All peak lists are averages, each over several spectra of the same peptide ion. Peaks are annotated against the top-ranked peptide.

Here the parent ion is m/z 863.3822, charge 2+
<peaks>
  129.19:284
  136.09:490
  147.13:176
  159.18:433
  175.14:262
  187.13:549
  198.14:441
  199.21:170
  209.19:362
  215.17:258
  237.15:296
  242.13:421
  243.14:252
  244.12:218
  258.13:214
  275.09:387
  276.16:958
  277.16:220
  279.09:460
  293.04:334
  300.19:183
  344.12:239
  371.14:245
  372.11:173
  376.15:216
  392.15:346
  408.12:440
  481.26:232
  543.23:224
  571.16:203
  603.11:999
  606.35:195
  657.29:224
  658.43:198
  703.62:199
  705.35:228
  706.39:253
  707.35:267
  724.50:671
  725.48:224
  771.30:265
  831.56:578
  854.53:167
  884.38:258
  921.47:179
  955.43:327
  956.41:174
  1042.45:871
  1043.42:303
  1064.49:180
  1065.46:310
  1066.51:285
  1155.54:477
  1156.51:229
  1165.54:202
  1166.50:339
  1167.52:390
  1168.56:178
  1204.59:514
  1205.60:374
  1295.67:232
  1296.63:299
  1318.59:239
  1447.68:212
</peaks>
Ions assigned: 175.14 is y1+ | 276.16 is y2+ | 657.29 is y5+ | 884.38 is y7+ | 955.43 is y8+ | 1042.45 is y9+ | 1155.54 is y10+ | 1318.59 is y11+ | 1447.68 is y12+ | 724.50 is y12++ | 279.09 is b2+ | 408.12 is b3+ | 571.16 is b4+ | 258.13 is y2-H2O+ | 543.23 is a4+ | 771.30 is b6+ or y6+ | 854.53 is precursor-H2O++ | 136.09 is Y immonium | 956.41 is y8+ iso1 | 1043.42 is y9+ iso1 | 1156.51 is y10+ iso1
Suggested sequence: M(+15.99)MEYLSALNHEDTR
How sure: 60%
Other candidates: MM(+15.99)EYLSALNHEDTR, probability 35%

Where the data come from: Derived from Zea mays. Fragmentation method: HCD. MS2 resolution: low (0.5 m/z tolerance).